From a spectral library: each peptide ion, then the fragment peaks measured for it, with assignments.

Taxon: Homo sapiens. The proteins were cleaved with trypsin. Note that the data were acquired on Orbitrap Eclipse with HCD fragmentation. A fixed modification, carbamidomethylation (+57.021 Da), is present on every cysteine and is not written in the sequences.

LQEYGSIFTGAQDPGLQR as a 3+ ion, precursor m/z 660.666
> 120.080 -- 7 [immonium F]
> 129.102 -- 8
> 130.065 -- 2
> 131.118 -- 2
> 136.076 -- 3 [immonium Y]
> 142.122 -- 2
> 143.118 -- 2
> 175.119 -- 3 [y(1)]
> 181.529 -- 2
> 187.144 -- 60
> 200.103 -- 3
> 215.139 -- 14
> 242.150 -- 5 [b(2)]
> 242.187 -- 2
> 244.092 -- 3
> 285.672 -- 3 [y(5)^2+]
> 315.130 -- 5
> 336.120 -- 3
> 409.220 -- 3
> 435.187 -- 3
> 511.766 -- 4
> 532.269 -- 2
> 568.308 -- 5
> 570.336 -- 26 [y(5)]
> 579.325 -- 5
> 622.372 -- 3
> 622.878 -- 3
> 634.281 -- 2
> 646.353 -- 10
> 654.680 -- 3
> 655.032 -- 2
> 685.361 -- 5 [y(6)]
> 708.369 -- 8
> 727.884 -- 22
> 747.385 -- 3
> 763.404 -- 2
> 773.398 -- 4
> 785.399 -- 19
> 791.389 -- 3 [b(7)]
> 796.397 -- 2 [y(7)-NH3]
> 813.424 -- 4 [y(7)]
> 823.392 -- 8
> 835.451 -- 2
> 840.429 -- 5
> 840.916 -- 11
> 849.424 -- 11
> 867.429 -- 8 [y(8)-NH3]
> 875.940 -- 3
> 883.469 -- 3
> 884.447 -- 4 [y(8)]
> 884.945 -- 100
> 894.430 -- 24
> 941.475 -- 7 [y(9)]
> 942.490 -- 3
> 946.495 -- 2
> 1022.524 -- 16
> 1042.529 -- 3 [y(10)]
> 1061.528 -- 2
> 1135.607 -- 18
> 1171.607 -- 2
> 1234.676 -- 3
> 1243.726 -- 2
> 1291.695 -- 9
> 1569.776 -- 3
Estimated probability: 0.99

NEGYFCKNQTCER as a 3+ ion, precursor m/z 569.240
> 110.071 -- 13
> 120.081 -- 29 [immonium F]
> 129.102 -- 58
> 131.478 -- 12
> 136.075 -- 16 [immonium Y]
> 140.083 -- 10
> 143.953 -- 12
> 162.958 -- 13
> 172.150 -- 12
> 175.118 -- 29 [y(1)]
> 175.301 -- 13
> 181.061 -- 13
> 181.532 -- 27
> 209.104 -- 17
> 216.099 -- 41 [a(2)]
> 226.082 -- 28 [b(2)-H2O]
> 240.135 -- 14
> 244.094 -- 42 [b(2)]
> 289.057 -- 16
> 303.213 -- 21
> 310.559 -- 16
> 322.188 -- 21
> 346.190 -- 19
> 360.119 -- 16
> 388.099 -- 19
> 393.767 -- 14
> 402.260 -- 42
> 432.260 -- 20
> 442.291 -- 39
> 459.593 -- 18
> 464.195 -- 20 [y(3)]
> 534.977 -- 17
> 535.318 -- 17
> 548.238 -- 49 [y(8)^2+]
> 557.896 -- 21
> 560.355 -- 73
> 565.086 -- 22
> 565.242 -- 41 [y(4)]
> 565.586 -- 31
> 583.650 -- 15
> 595.826 -- 47
> 602.883 -- 28
> 619.321 -- 38
> 621.774 -- 31
> 622.272 -- 36
> 640.348 -- 27
> 673.436 -- 46
> 682.894 -- 23
> 693.301 -- 30 [y(5)]
> 696.895 -- 60
> 703.802 -- 25
> 723.385 -- 22
> 731.816 -- 100 [y(11)^2+]
> 787.428 -- 27
> 801.332 -- 42
> 801.964 -- 30
> 807.345 -- 74 [y(6)]
> 815.439 -- 31
> 859.008 -- 16
> 883.576 -- 59
> 935.429 -- 39
> 943.503 -- 33
> 1071.593 -- 32
> 1096.463 -- 21
Estimated probability: 0.99

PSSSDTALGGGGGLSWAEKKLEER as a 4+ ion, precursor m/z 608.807
> 110.071 -- 5
> 120.080 -- 5
> 129.101 -- 8
> 136.075 -- 5
> 159.092 -- 6 [immonium W]
> 171.112 -- 4 [internal-LG]
> 173.128 -- 12 [internal-LS-CO]
> 175.118 -- 7 [y(1)]
> 199.180 -- 11
> 201.123 -- 6 [internal-LS]
> 227.176 -- 4
> 303.178 -- 15
> 304.165 -- 5 [y(2)]
> 312.119 -- 4
> 314.135 -- 3
> 314.632 -- 8
> 380.180 -- 5
> 408.690 -- 4
> 474.184 -- 15 [b(5)]
> 502.278 -- 5
> 520.611 -- 5 [y(14)^3+]
> 520.944 -- 5 [y(14)^3+ M+1]
> 539.618 -- 6 [y(15)^3+]
> 546.289 -- 4 [y(4)]
> 547.282 -- 5
> 557.220 -- 12 [b(6)-H2O]
> 558.626 -- 5 [y(16)^3+]
> 575.228 -- 6 [b(6)]
> 594.823 -- 5 [y(9)^2+]
> 596.320 -- 5 [y(17)^3+]
> 601.671 -- 8
> 605.828 -- 4
> 618.275 -- 4 [a(7)]
> 628.260 -- 18 [b(7)-H2O]
> 638.335 -- 14 [y(10)^2+]
> 646.267 -- 42 [b(7)]
> 655.327 -- 5
> 674.381 -- 6 [y(5)]
> 677.817 -- 7
> 678.315 -- 10
> 694.877 -- 7 [y(11)^2+]
> 695.369 -- 5
> 703.581 -- 11
> 722.384 -- 4
> 723.385 -- 9 [y(12)^2+]
> 728.337 -- 4
> 751.899 -- 11 [y(13)^2+]
> 752.404 -- 17 [y(13)^2+ M+1]
> 759.367 -- 5
> 765.908 -- 5
> 780.411 -- 14 [y(14)^2+]
> 780.914 -- 22 [y(14)^2+ M+1]
> 802.479 -- 5 [y(6)]
> 808.922 -- 29 [y(15)^2+]
> 828.427 -- 6 [y(16)-H2O^2+]
> 828.930 -- 7 [y(16)-NH3^2+]
> 837.432 -- 100 [y(16)^2+]
> 838.112 -- 6
> 893.973 -- 12 [y(17)^2+]
> 902.002 -- 19
> 931.510 -- 5 [y(7)]
> 1002.563 -- 8 [y(8)]
> 1275.666 -- 6 [y(10)]
> 1355.608 -- 3
Estimated probability: 0.99

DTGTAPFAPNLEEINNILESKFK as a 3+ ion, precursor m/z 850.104
> 120.081 -- 7 [immonium F]
> 120.320 -- 4
> 129.103 -- 9 [y(1)-H2O]
> 134.563 -- 3
> 135.390 -- 4
> 144.066 -- 6
> 155.683 -- 5
> 159.077 -- 7 [internal-TG]
> 175.120 -- 6
> 181.529 -- 10
> 184.438 -- 5
> 189.088 -- 12 [a(2)]
> 199.072 -- 6 [b(2)-H2O]
> 212.105 -- 19 [internal-PN]
> 217.084 -- 23 [b(2)]
> 217.135 -- 16 [internal-PF-CO]
> 242.115 -- 9
> 245.130 -- 23 [internal-PF]
> 249.131 -- 5
> 256.095 -- 19 [b(3)-H2O]
> 294.183 -- 6 [y(2)]
> 316.168 -- 33 [internal-APF]
> 325.190 -- 7 [internal-PNL]
> 329.149 -- 6
> 339.131 -- 8
> 357.144 -- 35 [b(4)-H2O]
> 375.156 -- 12 [b(4)]
> 387.205 -- 5 [internal-APFA]
> 400.184 -- 9
> 410.170 -- 9
> 428.182 -- 36 [b(5)-H2O]
> 446.193 -- 10 [b(5)]
> 454.230 -- 10 [internal-PNLE]
> 493.799 -- 6
> 509.313 -- 11 [y(4)]
> 638.347 -- 12 [y(5)]
> 640.350 -- 10 [internal-PFAPNL]
> 702.049 -- 6
> 743.349 -- 7 [b(8)-H2O]
> 751.444 -- 25 [y(6)]
> 769.396 -- 7
> 770.423 -- 6
> 821.440 -- 7
> 843.762 -- 8
> 885.485 -- 9 [y(15)-H2O^2+]
> 894.489 -- 75 [y(15)^2+]
> 898.428 -- 7
> 921.984 -- 7
> 930.010 -- 33 [y(16)^2+]
> 938.432 -- 7
> 948.505 -- 8
> 978.566 -- 14 [y(8)]
> 993.473 -- 7
> 1004.034 -- 8
> 1043.046 -- 7
> 1043.541 -- 12 [y(18)-NH3^2+]
> 1052.070 -- 100 [y(18)^2+]
> 1065.581 -- 13
> 1087.585 -- 16 [y(19)^2+]
> 1092.616 -- 29 [y(9)]
> 1205.690 -- 14 [y(10)]
> 1334.739 -- 19 [y(11)]
> 1463.791 -- 21 [y(12)]
> 1787.972 -- 29 [y(15)]
Estimated probability: 0.99

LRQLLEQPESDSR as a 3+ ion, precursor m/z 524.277
> 110.722 -- 2
> 118.635 -- 2
> 126.299 -- 2
> 129.065 -- 4
> 129.101 -- 3
> 131.274 -- 2
> 136.075 -- 10
> 175.118 -- 3 [y(1)]
> 227.102 -- 4 [internal-PE]
> 240.097 -- 5
> 242.174 -- 8
> 243.132 -- 4 [internal-LE]
> 262.150 -- 29 [y(2)]
> 298.715 -- 13
> 345.655 -- 31 [y(6)^2+]
> 347.749 -- 3
> 363.235 -- 4
> 398.251 -- 7 [b(3)]
> 400.675 -- 4 [y(7)-H2O^2+]
> 427.267 -- 5
> 429.162 -- 5 [internal-PESD]
> 464.208 -- 17 [y(4)]
> 483.343 -- 5 [a(4)]
> 511.334 -- 30 [b(4)]
> 593.251 -- 15 [y(5)]
> 596.425 -- 6 [a(5)]
> 624.418 -- 40 [b(5)]
> 640.378 -- 4
> 690.305 -- 100 [y(6)]
> 725.471 -- 8 [a(6)]
> 753.461 -- 36 [b(6)]
> 801.339 -- 11 [y(7)-NH3]
> 808.940 -- 5
> 818.371 -- 4
> 853.524 -- 7 [a(7)]
> 881.518 -- 26 [b(7)]
> 912.373 -- 6
Estimated probability: 0.99